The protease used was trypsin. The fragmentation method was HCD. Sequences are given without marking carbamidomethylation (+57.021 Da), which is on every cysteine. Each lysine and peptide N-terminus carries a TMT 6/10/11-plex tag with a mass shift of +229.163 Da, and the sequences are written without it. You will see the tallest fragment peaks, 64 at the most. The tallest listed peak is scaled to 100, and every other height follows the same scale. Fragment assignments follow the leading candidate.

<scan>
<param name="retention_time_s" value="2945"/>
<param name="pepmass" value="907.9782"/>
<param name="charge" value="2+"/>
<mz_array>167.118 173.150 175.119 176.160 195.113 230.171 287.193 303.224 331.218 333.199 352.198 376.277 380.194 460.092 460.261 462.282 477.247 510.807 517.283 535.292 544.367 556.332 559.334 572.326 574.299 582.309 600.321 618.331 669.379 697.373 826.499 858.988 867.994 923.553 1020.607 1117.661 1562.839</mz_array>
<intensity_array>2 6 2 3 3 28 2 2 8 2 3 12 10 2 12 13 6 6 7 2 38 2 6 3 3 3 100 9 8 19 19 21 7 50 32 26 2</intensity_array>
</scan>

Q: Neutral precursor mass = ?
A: Taking the proton mass 1.00728 off the m/z and then multiplying by 2 gives 1813.942 Da.

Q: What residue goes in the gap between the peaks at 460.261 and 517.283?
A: Between the peaks lies a gap of 57.022, matching glycine (G), for which the residue mass is 57.021.

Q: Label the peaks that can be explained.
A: int(PP-CO) 167.118; int(PP) 195.113; whole tag 230.171; a1 303.224; b1 331.218; y1 376.277; int(PPGQ) 380.194; b2 460.261; y7(2+) 462.282; int(PPPGQ) 477.247; y8(2+) 510.807; b3 517.283; y3 544.367; y9(2+) 559.334; int(PPPPGQ) 574.299; b4-H3PO4 600.321; b5-H3PO4 697.373; y6 826.499; precursor-H3PO4(2+) 858.988; y7 923.553; y8 1020.607; y9 1117.661

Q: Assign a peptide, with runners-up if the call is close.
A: TEGT[+79.9663]PPPPGQPAK (firm, 99%)

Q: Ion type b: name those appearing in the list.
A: b1, b2 and b3.

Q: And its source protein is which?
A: HECT domain E3 ubiquitin protein ligase 4 (Hectd4, E9Q2E4), residues 2500 to 2512.

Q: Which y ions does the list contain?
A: y1, y3, y6, y7, y8 and y9.